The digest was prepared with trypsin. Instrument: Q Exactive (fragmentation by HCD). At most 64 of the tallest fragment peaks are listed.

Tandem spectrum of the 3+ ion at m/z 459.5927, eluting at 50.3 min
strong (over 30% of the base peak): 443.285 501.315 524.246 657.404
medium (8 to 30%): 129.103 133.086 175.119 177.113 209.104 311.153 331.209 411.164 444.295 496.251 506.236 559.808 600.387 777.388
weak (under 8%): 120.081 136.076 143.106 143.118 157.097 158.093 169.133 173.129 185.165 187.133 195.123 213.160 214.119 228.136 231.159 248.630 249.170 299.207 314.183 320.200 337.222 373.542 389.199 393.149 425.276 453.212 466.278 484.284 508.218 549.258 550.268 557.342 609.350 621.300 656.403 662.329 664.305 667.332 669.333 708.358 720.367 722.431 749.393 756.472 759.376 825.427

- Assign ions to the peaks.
  y_1 +R: 175.119
y_3 +GV: 331.209
y_4 +L: 444.295
y_5 +G: 501.315
y_6 +V: 600.387
y_7 +G: 657.404
y_8 +V: 756.472
b_2 +AH: 209.104
b_4 +SD: 411.164
b_5 +I: 524.246
b_6 +P: 621.300
b_6(2+): 311.153
b_7 +V: 720.367
b_8 +G: 777.388
b_8(2+): 389.199
y_1-NH3: 158.093
y_3-NH3: 314.183
y_5-NH3: 484.284
b_4-H2O: 393.149
b_5-H2O: 506.236
b_8-H2O: 759.376
a_5: 496.251
a_8: 749.393
internal VG-CO: 129.103
internal VG: 157.097
internal GVG: 214.119
internal GLG: 228.136
internal HSDI: 453.212

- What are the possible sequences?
  * AHSDIPVGVGLGVR, 99%

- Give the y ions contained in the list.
  y1, y3, y4, y5, y6, y7 and y8.